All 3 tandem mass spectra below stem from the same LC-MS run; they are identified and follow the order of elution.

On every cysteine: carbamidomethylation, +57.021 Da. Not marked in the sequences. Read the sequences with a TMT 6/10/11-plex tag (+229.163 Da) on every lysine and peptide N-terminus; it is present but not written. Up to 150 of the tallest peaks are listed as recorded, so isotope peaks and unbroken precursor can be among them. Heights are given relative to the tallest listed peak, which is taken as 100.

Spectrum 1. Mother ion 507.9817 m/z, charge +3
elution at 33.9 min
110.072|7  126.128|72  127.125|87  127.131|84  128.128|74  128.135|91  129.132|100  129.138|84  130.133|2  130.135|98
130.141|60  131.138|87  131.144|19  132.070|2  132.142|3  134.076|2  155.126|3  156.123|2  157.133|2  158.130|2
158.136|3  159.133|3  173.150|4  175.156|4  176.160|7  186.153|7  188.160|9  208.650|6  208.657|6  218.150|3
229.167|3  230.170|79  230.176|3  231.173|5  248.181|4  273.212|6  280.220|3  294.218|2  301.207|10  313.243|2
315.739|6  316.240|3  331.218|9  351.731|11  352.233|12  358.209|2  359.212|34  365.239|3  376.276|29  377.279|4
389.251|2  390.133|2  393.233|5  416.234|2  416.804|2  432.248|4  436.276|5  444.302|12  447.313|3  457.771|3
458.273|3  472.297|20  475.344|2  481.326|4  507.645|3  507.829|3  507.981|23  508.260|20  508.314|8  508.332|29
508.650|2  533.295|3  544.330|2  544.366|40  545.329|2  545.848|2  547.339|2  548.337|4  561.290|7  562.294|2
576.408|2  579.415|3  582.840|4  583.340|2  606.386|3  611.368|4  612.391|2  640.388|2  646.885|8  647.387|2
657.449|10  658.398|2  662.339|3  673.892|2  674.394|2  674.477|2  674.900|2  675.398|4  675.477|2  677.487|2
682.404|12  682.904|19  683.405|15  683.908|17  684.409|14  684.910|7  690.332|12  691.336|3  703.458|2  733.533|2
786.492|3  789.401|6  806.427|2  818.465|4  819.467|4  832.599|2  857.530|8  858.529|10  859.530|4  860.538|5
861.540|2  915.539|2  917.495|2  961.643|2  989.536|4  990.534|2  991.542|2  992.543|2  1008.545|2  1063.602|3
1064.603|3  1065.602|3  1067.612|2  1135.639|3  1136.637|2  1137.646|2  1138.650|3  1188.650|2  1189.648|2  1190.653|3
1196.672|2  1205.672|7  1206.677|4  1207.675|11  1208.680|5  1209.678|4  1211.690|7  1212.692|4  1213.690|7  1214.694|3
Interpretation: AMEEKVK
Conf.: 90%
Precursor mass error: +1.8 ppm
Protein: Protein LEKR1 (LEKR1, Q6ZMV7)
Location: 39-45
Residues whose order the peaks leave open: none
Interpreted peaks:
  376.28 y1
  475.34 y2
  832.60 y3
  416.80 y3 2+
  961.64 y4
  481.33 y4 2+
  545.85 y5 2+
  611.37 y6 2+
  301.21 b1
  432.25 b2
  561.29 b3
  690.33 b4
  273.21 a1
  533.30 a3
  662.34 a4
  507.98 prec 3+
  230.17 tag ion
  126.13 reporter
  127.13 reporter
  127.13 reporter
  128.13 reporter
  128.14 reporter
  129.13 reporter
  129.14 reporter
  130.13 reporter
  130.14 reporter
  130.14 reporter
  131.14 reporter
  131.14 reporter
  132.14 reporter isotope
  231.17 tag ion isotope
  377.28 y1 isotope
  508.31 prec 3+ isotope
  508.65 prec 3+ 2nd isotope
  562.29 b3 isotope
  691.34 b4 isotope

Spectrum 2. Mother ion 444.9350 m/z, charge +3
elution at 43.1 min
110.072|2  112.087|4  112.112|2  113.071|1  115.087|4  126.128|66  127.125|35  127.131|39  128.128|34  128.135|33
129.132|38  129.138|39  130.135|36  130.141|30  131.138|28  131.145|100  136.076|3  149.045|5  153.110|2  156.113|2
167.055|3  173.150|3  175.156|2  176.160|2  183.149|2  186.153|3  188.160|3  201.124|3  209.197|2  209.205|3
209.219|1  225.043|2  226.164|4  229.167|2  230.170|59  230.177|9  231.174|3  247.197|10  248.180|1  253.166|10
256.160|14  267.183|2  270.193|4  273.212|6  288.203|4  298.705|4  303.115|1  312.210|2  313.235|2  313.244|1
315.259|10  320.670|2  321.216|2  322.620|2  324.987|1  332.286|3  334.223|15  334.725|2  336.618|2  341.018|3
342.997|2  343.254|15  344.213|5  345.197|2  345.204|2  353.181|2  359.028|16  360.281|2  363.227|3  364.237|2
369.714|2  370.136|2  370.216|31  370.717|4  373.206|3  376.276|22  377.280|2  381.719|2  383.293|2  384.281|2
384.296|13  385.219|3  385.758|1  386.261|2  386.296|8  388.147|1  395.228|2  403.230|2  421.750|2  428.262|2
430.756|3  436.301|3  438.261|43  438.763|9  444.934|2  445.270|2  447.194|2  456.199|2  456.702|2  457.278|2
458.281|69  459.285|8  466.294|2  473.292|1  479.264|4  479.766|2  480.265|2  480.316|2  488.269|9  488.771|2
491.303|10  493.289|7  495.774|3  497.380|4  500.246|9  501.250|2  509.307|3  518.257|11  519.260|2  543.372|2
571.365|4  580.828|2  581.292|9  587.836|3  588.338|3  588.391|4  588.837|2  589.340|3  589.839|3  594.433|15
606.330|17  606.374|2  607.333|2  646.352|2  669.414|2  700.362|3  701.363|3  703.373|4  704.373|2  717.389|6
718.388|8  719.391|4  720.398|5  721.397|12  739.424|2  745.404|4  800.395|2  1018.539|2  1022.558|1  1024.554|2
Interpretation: LDLRDDK
Conf.: 99%
Precursor mass error: +1.3 ppm
Residues whose order the peaks leave open: none
Interpreted peaks:
  376.28 y1
  491.30 y2
  606.33 y3
  381.72 y4 2+
  438.26 y5 2+
  495.77 y6 2+
  343.25 b1
  458.28 b2
  571.37 b3
  364.24 b4 2+
  421.75 b5 2+
  479.26 b6 2+
  473.29 y2-H2O
  745.40 y4-NH3
  373.21 y4-NH3 2+
  315.26 a1
  543.37 a3
  444.93 prec 3+
  385.22 internal-DLR
  500.25 internal-DLRD
  112.09 R-NH3 immonium
  230.17 tag ion
  126.13 reporter
  127.13 reporter
  127.13 reporter
  128.13 reporter
  128.14 reporter
  129.13 reporter
  129.14 reporter
  130.14 reporter
  130.14 reporter
  131.14 reporter
  131.15 reporter
  231.17 tag ion isotope
  377.28 y1 isotope
  438.76 y5 2+ isotope
  445.27 prec 3+ isotope
  459.29 b2 isotope
  479.77 b6 2+ isotope
  480.27 b6 2+ 2nd isotope
  501.25 internal-DLRD isotope
  607.33 y3 isotope

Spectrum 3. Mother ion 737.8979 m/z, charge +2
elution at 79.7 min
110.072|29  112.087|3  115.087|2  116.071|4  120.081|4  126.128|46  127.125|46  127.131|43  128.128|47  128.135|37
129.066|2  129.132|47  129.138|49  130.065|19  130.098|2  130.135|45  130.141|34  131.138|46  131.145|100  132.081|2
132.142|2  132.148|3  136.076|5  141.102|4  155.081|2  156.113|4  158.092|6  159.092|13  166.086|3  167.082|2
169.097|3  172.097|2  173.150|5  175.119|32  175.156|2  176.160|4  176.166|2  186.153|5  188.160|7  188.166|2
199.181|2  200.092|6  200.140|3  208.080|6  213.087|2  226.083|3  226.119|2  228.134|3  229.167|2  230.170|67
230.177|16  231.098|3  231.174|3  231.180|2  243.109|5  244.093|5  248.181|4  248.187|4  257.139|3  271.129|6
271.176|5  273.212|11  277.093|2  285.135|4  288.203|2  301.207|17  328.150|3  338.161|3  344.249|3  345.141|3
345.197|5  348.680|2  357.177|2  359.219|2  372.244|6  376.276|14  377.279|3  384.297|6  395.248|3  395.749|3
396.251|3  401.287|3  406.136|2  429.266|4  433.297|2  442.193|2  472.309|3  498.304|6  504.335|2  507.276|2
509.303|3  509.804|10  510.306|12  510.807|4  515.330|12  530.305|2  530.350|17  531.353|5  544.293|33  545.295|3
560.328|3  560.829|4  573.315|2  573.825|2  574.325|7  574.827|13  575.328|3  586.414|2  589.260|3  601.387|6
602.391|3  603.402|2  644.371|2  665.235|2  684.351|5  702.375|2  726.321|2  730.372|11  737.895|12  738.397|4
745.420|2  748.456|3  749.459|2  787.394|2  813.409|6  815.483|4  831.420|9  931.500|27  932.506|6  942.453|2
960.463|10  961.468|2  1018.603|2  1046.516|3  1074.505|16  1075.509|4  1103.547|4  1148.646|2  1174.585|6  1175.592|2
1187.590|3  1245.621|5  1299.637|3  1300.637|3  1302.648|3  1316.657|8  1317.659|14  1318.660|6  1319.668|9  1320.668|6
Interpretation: AAGDWTENLIR
Conf.: 99%
Precursor mass error: +2.3 ppm
Protein: NADPH oxidase 1 (NOX1, Q9Y5S8)
Location: 357-367
Residues whose order the peaks leave open: none
Interpreted peaks:
  175.12 y1
  288.20 y2
  401.29 y3
  515.33 y4
  644.37 y5
  745.42 y6
  931.50 y7
  1103.55 y9
  1174.59 y10
  301.21 b1
  372.24 b2
  429.27 b3
  544.29 b4
  730.37 b5
  831.42 b6
  960.46 b7
  1074.51 b8
  1187.59 b9
  158.09 y1-NH3
  271.18 y2-NH3
  498.30 y4-NH3
  813.41 b6-H2O
  942.45 b7-H2O
  273.21 a1
  344.25 a2
  702.38 a5
  1046.52 a8
  737.90 prec 2+
  244.09 internal-AGD
  345.14 internal-TEN
  357.18 internal-ENL
  112.09 R-NH3 immonium
  159.09 W immonium
  230.17 tag ion
  126.13 reporter
  127.13 reporter
  127.13 reporter
  128.13 reporter
  128.14 reporter
  129.13 reporter
  129.14 reporter
  130.14 reporter
  130.14 reporter
  131.14 reporter
  131.15 reporter
  132.14 reporter isotope
  132.15 reporter isotope
  231.17 tag ion isotope
  545.30 b4 isotope
  738.40 prec 2+ isotope
  932.51 y7 isotope
  961.47 b7 isotope
  1075.51 b8 isotope
  1175.59 y10 isotope

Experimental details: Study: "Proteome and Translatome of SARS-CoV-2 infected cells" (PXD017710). Taxonomy: Homo sapiens. Experimental condition: run type: fraction series; material: cells; fraction: 4. Proteins were subjected to digestion with trypsin. The fragmentation method was HCD, and the measurements were made on Q Exactive HF.